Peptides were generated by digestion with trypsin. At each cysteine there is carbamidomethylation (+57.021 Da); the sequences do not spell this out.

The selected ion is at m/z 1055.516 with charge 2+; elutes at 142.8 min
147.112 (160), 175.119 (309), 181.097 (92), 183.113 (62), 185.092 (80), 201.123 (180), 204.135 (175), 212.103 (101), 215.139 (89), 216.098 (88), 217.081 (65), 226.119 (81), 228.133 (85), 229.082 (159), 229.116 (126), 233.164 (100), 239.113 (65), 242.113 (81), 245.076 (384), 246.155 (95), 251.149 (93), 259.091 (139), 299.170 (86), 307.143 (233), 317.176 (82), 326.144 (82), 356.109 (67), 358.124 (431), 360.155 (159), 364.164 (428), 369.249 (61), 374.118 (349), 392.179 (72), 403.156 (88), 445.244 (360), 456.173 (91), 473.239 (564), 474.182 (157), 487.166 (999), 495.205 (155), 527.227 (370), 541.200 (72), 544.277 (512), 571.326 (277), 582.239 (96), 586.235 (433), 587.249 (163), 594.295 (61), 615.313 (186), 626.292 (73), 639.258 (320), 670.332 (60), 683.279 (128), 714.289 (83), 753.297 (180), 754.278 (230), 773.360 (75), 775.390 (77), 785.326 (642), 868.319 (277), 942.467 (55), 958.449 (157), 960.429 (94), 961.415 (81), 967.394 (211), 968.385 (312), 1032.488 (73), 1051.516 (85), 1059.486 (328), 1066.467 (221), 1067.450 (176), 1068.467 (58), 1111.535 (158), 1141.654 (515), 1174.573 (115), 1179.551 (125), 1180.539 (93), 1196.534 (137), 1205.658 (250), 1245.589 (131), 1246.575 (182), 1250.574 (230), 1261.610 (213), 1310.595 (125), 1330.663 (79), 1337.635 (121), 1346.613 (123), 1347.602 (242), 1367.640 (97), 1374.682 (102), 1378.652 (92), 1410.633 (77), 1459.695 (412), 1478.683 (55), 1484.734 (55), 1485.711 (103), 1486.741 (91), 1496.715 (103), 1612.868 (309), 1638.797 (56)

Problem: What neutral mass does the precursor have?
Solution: Multiplying (m/z − 1.00728) by 2 gives a neutral mass of 2109.017 Da.

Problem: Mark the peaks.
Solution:
y1 +K 147.112
y2 +G 204.135
y3 +C 364.164
y4 +Y 527.227
y5 +V 626.292
y6 +F 773.360
y8 +GQ 958.449
y9 +T 1059.486
y10 +H 1196.534
b3 +(pyro)-QTF 360.155
b4 +I 473.239
b5 +A 544.277
b6 +A 615.313
b10 1051.516
b13 +TGQ 1337.635
b14 +F 1484.734
y13-NH3 1478.683
a2 185.092
a4 445.244

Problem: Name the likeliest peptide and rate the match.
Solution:
1. (pyro)-QTFIAAEGLHTGQFVYCGK: 90%

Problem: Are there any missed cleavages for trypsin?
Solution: Zero missed sites.